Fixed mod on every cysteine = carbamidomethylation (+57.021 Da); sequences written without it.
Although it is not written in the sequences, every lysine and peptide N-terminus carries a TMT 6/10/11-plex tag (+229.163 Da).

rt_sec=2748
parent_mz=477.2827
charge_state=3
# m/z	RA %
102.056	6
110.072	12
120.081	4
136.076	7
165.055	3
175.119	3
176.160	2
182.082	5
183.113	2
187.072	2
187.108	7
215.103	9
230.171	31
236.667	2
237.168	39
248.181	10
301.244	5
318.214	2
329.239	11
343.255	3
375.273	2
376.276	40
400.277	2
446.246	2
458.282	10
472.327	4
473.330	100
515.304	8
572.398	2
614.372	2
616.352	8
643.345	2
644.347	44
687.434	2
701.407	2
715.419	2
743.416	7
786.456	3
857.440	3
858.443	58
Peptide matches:
1) VEGEVDVPK (99%)
PTMs: only the fixed ones
Chemical formula: C58[13C]8H110N12[15N]2O20
Theoretical neutral mass: 1428.8230 Da
Mass error: +2.3 ppm
Source protein: AHNAK nucleoprotein (AHNAK, A0A669F3B5)
Taxon: Oreochromis niloticus
Order not fixed by the main ion series: none
Peaks accounted for:
102.06: imm E
187.07: internal EG
187.11: internal VD-CO
215.10: internal VD
230.17: intact tag
237.17: y2++
301.24: a1
329.24: b1
376.28: y1
458.28: b2
473.33: y2
515.30: b3
572.40: y3
616.35: a4
644.35: b4
715.42: p++
743.42: b5
858.44: b6

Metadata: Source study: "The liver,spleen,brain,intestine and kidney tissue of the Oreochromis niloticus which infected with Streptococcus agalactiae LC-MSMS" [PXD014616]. The analysed material came from Oreochromis niloticus niloticus. The sample: fraction: 5. Cleaved with trypsin. MS/MS on Q Exactive, fragmentation by HCD.